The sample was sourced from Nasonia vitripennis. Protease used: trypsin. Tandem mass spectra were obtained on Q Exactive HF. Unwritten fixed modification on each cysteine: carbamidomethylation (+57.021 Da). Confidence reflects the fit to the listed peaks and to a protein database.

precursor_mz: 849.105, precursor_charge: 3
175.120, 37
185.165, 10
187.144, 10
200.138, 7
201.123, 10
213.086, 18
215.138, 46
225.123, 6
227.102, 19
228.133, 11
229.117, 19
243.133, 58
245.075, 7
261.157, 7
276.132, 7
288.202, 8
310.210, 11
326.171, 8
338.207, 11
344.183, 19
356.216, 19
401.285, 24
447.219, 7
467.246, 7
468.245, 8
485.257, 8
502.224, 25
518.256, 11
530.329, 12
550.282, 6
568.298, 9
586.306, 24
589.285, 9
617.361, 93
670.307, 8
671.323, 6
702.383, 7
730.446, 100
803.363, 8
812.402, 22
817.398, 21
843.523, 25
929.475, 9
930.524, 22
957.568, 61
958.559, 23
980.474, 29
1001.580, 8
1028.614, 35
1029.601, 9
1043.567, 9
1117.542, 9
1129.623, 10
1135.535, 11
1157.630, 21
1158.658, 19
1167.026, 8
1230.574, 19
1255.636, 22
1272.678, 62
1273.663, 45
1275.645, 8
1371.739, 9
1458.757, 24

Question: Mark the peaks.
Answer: 175.120 y1 +R; 288.202 y2 +I; 401.285 y3 +I; 530.329 y4 +E; 617.361 y5 +S; 730.446 y6 +L; 843.523 y7 +L; 957.568 y8 +N; 1028.614 y9 +A; 1157.630 y10 +E; 1272.678 y11 +D; 1371.739 y12 +V; 1458.757 y13 +S; 243.133 b2 +EI; 356.216 b3 +I; 485.257 b4 +E; 586.306 b5 +T; 812.402 b7 +PE; 225.123 b2-H2O; 338.207 b3-H2O; 467.246 b4-H2O; 568.298 b5-H2O; 1255.636 b11-H2O; 215.138 a2; 200.138 internal NL-CO; 201.123 internal LS; 227.102 internal PE; 228.133 internal NL; 245.075 internal DE; 276.132 internal FQ; 502.224 internal PEFQ

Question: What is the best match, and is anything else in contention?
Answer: {"EIIETPEFQSVDEANLLSEIIR": "99%"}

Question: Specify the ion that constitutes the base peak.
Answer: m/z: 730.446 | Ion: y6 | Description: the last 6 residues (LSEIIR), charge 1+

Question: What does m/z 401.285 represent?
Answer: Ion: y3. m/z: 401.285. Corresponds to the last 3 residues (IIR), charge 1+.

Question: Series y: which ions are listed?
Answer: y1, y2, y3, y4, y5, y6, y7, y8, y9, y10, y11, y12 and y13.

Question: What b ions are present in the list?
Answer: b2, b3, b4, b5 and b7.